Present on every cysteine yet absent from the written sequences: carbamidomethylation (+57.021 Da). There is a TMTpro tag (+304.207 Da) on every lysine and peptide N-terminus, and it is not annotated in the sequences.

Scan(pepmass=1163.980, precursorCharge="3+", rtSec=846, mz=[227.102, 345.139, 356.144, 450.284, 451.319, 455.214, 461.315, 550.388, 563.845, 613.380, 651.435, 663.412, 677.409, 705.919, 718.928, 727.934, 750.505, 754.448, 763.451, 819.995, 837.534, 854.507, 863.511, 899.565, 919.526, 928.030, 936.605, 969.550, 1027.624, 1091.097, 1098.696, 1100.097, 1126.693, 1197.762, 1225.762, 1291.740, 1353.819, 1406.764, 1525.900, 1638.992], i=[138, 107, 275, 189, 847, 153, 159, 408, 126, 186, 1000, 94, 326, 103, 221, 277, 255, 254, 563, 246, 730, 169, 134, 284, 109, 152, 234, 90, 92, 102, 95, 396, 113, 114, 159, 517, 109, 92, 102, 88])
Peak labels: 451.32 -> y1 +K | 550.39 -> y2 +V | 651.44 -> y3 +T | 750.51 -> y4 +V | 837.53 -> y5 +S | 936.61 -> y6 +V | 1291.74 -> y9 +PEE | 1406.76 -> y10 +D | 461.32 -> b1 +R | 899.57 -> b5 | 450.28 -> b5 2+ | 1027.62 -> b6 +Q | 1126.69 -> b7 +V | 563.85 -> b7 2+ | 1225.76 -> b8 +V | 613.38 -> b8 2+ | 1353.82 -> b9 +Q | 677.41 -> b9 2+ | 727.93 -> b10 2+ +T | 1525.90 -> b11 +A | 763.45 -> b11 2+ | 1638.99 -> b12 +L | 820.00 -> b12 2+ | 863.51 -> b13 2+ +S | 928.03 -> b14 2+ +E | 1100.10 -> b17 2+ +TQD | 718.93 -> b10-H2O 2+ | 754.45 -> b11-H2O 2+ | 854.51 -> b13-H2O 2+ | 919.53 -> b14-NH3 2+ | 969.55 -> b15-H2O 2+ | 1091.10 -> b17-H2O 2+ | 1098.70 -> a7 | 1197.76 -> a8 | 227.10 -> int(PE) | 345.14 -> int(TQD) | 356.14 -> int(PEE) | 455.21 -> int(PEEV)
Call: RPLIDQVVQTALSETQDPEEVSVTVK (confidence 0.99)
Modified residues: only the fixed ones | Calculated monoisotopic mass: 3488.9223 Da | Explained intensity: 98% | Backbone bonds with an ion: 19 of 25 | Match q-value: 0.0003 | Protein match: Clathrin heavy chain 1 (CLTC, Q00610) | Protein positions: 968-993 | Precursor neutral mass: 3488.918 Da | Order taken from the database: P2-D5, T15-Q16, P18-E20

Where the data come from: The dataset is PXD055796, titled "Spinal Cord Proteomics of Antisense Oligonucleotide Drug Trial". The material is from Homo sapiens. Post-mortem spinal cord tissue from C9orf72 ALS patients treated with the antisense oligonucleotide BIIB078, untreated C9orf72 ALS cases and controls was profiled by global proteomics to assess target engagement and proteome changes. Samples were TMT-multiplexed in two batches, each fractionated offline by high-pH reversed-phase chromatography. Recorded for this sample: run type: fraction series; material: spinal cord tissue; extract: high-pH reversed-phase peptide fraction; fraction: 87. The digesting enzyme was trypsin. Data were collected with HCD fragmentation on Orbitrap Astral.